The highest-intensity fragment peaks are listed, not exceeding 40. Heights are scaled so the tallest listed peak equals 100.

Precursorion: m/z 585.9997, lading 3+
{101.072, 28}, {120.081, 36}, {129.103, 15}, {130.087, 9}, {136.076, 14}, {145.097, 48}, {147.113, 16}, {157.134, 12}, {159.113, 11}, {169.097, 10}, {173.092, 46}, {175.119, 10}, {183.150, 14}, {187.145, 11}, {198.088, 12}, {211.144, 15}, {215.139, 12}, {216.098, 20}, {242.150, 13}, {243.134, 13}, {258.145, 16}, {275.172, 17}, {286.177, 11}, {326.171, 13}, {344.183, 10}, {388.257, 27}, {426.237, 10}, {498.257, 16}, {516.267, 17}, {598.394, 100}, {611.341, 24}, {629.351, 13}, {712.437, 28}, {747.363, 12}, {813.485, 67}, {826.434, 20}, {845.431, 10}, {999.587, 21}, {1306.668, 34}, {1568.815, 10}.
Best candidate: TALETLQSVTNPIIQK
Confidence: 0.99
Mods: none
Chemical formula: C77H134N20O26
Calculated mass: 1754.9778 Da
Explained intensity: 81%
Cleavages seen: 11 of 15
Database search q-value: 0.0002
Protein match: Glucose-regulated protein 78, putative (Tb11.02.5450, Q384Q5)
Protein positions: 621-636
Species: Trypanosoma brucei
Neutral mass: 1754.977 Da
Order taken from the database: T1-A2, E4-T5, S8-V9, P12-I13
Peak annotations:
147.113,y1
275.172,y2
388.257,y3
598.394,y5
712.437,y6
813.485,y7
999.587,y9
173.092,b2
286.177,b3
516.267,b5
629.351,b6
129.103,y1-H2O
130.087,y1-NH3
258.145,y2-NH3
498.257,b5-H2O
611.341,b6-H2O
826.434,b8-H2O
145.097,a2
183.150,int. PI-CO
187.145,int. TL-CO
198.088,int. QS-H2O
211.144,int. PI
215.139,int. TL
216.098,int. QS
242.150,int. LQ
243.134,int. LE
326.171,int. LET-H2O
344.183,int. LET
426.237,int. TNPI
101.072,Imm-Q

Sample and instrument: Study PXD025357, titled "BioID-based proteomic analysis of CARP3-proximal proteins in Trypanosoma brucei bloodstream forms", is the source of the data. Material from Trypanosoma brucei was analysed. Experimental condition: material: cells; time: bloodstream form. Digestion was done with trypsin. Measured on Q Exactive. The software merged each recognised isotope cluster into one peak at charge 1.